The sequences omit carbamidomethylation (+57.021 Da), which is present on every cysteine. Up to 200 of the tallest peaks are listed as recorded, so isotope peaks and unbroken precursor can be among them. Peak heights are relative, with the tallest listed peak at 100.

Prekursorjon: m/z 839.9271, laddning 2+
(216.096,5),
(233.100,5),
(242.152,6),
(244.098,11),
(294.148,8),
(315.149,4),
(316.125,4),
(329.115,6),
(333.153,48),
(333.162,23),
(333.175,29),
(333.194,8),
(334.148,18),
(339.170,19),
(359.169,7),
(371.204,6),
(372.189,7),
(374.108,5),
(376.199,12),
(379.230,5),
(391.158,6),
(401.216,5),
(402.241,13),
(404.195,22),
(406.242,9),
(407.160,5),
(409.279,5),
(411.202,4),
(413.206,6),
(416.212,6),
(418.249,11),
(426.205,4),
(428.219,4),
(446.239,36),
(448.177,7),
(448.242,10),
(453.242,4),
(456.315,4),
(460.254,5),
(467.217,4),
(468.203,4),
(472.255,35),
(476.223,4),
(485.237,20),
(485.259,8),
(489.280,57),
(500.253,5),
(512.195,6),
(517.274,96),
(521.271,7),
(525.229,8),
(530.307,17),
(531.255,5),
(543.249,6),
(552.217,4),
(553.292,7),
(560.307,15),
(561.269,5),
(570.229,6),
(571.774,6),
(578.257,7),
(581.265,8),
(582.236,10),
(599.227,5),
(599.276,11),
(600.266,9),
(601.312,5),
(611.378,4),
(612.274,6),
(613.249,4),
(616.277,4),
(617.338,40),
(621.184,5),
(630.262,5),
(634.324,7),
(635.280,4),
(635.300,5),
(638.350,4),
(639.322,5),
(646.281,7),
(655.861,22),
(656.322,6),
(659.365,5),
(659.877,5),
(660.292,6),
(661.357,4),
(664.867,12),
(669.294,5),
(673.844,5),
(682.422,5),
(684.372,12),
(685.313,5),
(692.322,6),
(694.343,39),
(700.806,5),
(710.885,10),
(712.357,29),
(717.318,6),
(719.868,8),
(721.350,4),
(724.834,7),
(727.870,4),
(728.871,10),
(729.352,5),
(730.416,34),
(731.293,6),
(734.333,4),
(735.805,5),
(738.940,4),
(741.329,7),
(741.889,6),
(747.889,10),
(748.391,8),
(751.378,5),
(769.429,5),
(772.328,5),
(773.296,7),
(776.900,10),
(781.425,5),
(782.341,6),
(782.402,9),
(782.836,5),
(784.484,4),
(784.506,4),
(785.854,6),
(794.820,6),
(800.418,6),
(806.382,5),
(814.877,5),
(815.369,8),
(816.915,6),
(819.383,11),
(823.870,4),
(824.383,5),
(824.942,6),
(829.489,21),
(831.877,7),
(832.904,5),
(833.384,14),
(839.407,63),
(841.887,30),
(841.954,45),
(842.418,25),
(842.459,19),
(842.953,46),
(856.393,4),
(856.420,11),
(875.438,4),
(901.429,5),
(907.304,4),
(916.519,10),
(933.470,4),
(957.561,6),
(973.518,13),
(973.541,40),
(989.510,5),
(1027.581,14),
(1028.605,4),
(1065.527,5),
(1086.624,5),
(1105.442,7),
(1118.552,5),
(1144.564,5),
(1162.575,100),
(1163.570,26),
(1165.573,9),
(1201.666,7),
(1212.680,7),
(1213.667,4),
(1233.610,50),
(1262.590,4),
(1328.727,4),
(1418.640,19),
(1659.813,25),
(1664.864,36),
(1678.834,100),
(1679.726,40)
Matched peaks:
* 333.175 = y3 +GEK
* 560.307 = y5 +NI
* 659.365 = y6 +V
* 875.438 = y8 +DT
* 1065.527 = y9 +W[Trp->Kynurenin]
* 1162.575 = y10 +P
* 673.844 = y12++ +LA
* 333.153 = b3 +GQF
* 446.239 = b4 +L
* 517.274 = b5 +A
* 1233.610 = b11
* 1144.564 = y10-H2O
* 315.149 = b3-H2O
* 316.125 = b3-NH3
* 500.253 = b5-NH3
* 901.429 = b8-H2O
* 489.280 = a5
* 1678.834 = parent
* 359.169 = internal APW[Trp->Kynurenin]
* 460.254 = internal QFLA
* 472.255 = internal LAPW[Trp->Kynurenin]
* 717.318 = internal PW[Trp->Kynurenin]DTVN
* 1163.570 = y10 13C
Hits:
1. GQFLAPW[Trp->Kynurenin]DTVNIGEK (unlikely, 35%)

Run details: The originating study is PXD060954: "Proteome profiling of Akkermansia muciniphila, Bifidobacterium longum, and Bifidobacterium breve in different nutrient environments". The sample originates from Akkermansia muciniphila ATCC BAA-835. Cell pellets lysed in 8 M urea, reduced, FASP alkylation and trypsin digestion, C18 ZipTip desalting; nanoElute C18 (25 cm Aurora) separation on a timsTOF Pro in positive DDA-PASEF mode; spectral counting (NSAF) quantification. The sample was digested using trypsin. The peptides were measured on timsTOF Pro.